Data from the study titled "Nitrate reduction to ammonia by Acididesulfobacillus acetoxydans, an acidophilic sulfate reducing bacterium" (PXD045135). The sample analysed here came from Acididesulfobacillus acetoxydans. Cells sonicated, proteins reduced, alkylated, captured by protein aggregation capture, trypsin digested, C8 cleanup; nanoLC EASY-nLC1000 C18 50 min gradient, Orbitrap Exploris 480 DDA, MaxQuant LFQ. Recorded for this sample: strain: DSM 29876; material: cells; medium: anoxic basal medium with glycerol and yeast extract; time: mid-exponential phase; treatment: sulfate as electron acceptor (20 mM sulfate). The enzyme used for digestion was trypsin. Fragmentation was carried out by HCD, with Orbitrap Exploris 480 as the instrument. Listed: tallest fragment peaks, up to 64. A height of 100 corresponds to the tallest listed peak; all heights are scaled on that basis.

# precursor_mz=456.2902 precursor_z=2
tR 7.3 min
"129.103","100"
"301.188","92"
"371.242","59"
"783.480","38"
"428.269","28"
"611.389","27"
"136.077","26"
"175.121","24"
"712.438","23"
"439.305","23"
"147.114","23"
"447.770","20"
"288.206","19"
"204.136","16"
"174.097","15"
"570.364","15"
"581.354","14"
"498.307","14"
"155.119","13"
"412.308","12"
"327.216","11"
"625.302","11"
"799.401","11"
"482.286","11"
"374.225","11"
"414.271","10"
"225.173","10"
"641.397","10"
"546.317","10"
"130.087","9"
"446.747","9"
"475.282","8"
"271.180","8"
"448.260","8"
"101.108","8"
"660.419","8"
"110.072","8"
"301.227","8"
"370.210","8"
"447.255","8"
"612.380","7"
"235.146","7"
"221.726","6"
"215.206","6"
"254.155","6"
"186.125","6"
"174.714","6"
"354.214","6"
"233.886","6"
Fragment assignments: 147.114 = y1, 204.136 = y2, 301.188 = y3, 414.271 = y4, 570.364 = y6, 641.397 = y7, 712.438 = y8, 783.480 = y9, 271.180 = b3, 498.307 = b6, 611.389 = b7, 129.103 = y1-H2O, 130.087 = y1-NH3, 186.125 = y2-H2O, 254.155 = b3-NH3, 374.225 = b9-H2O^2+, 101.108 = a1, 447.770 = parent-NH3^2+
Sequence: KAAAGVLPGK, probability 0.99
PTMs: none | Elemental formula: C41H74N12O11 | Theoretical neutral mass: 910.5600 Da | Mass error: +6.4 ppm | Matched intensity: 52% | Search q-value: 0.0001 | Precursor neutral mass: 910.566 Da | Order not fixed by the main ion series: G5-V6